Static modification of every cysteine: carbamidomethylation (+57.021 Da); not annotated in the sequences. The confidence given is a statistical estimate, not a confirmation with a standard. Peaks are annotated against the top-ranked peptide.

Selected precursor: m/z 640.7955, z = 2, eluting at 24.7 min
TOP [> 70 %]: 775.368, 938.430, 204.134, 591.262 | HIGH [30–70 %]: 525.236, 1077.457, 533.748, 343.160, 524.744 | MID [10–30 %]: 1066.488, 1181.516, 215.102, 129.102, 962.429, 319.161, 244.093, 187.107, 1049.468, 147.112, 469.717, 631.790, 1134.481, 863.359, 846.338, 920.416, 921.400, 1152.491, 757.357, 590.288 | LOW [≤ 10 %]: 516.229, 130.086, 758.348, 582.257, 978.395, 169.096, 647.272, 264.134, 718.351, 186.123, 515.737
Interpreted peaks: 147.112 y(1) +K | 204.134 y(2) +G | 319.161 y(3) +D | 590.288 y(5) +RD | 718.351 y(6) +Q | 775.368 y(7) +G | 938.430 y(8) +Y | 469.717 y(8)²⁺ | 1066.488 y(9) +Q | 533.748 y(9)²⁺ | 1181.516 y(10) +D | 591.262 y(10)²⁺ | 215.102 b(2) +VD | 343.160 b(3) +Q | 962.429 b(8) | 1077.457 b(9) +D | 1134.481 b(10) +G | 129.102 y(1)-H2O | 130.086 y(1)-NH3 | 186.123 y(2)-H2O | 757.357 y(7)-H2O | 758.348 y(7)-NH3 | 920.416 y(8)-H2O | 921.400 y(8)-NH3 | 1049.468 y(9)-NH3 | 524.744 y(9)-H2O²⁺ | 525.236 y(9)-NH3²⁺ | 582.257 y(10)-H2O²⁺ | 187.107 a(2) | 631.790 precursor-H2O²⁺ | 244.093 DQ internal
Likeliest peptide: VDQYGQRDDGK
Assignment confidence: very high, 99%
Mods: none; Chemical formula: C52H81N17O21; Monoisotopic mass: 1279.5793 Da; Mass error: -2.2 ppm; Bonds covered: 9 of 10; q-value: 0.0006; Observed mass: 1279.576 Da; Termini: one end was not made by the enzyme; Stretches of unproven order: R7-D8

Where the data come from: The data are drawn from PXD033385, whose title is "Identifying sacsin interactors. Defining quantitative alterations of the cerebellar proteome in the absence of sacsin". The study covers Homo sapiens and Mus musculus. Conditions of this sample: strain: C57BL/6; material: cerebellum; genotype: wild type; extract: whole tissue lysate (8 M urea); method: Orbitrap Exploris 480. Protein digestion was performed with trypsin. Fragmentation type: HCD.